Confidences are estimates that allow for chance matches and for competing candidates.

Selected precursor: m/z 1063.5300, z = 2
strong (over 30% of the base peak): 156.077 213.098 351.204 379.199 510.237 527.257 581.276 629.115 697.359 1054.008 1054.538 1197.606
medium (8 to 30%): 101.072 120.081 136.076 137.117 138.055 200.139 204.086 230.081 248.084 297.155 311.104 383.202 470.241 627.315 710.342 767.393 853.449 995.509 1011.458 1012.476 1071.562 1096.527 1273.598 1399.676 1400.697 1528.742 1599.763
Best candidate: QPGLMAQ[Deamidated]MATTAAGVAVGSAVGH
Reliability: toss-up
Lower-ranked matches: Q[Deamidated]PGLMAQMATTAAGVAVGSAVGH (long shot); QPGLMAQMATTAAGVAVGSAVGH via the M+1 peak (long shot)
Neutral mass: 2125.045 Da
Ions assigned (best match):
379.20,b4-17
213.10,y2
510.24,b5-17
1197.61,y14
581.28,b6-17
156.08,y1
527.26,b5
697.36,y8
1399.68,y16
995.51,y12
1599.76,b17
470.24,y5
1273.60,b13
853.45,y10
1012.48,b10-18
1528.74,y17
383.20,y4
101.07,a1

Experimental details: The origin of the sample is Homo sapiens. The sample: material: formalin-fixed paraffin-embedded tumor tissue; clinical group: diffuse large B-cell lymphoma; mixed: patient tumor and super-SILAC cell line standard; extract: tryptic peptides, strong anion exchange fractionation. Note that fragmentation was by HCD.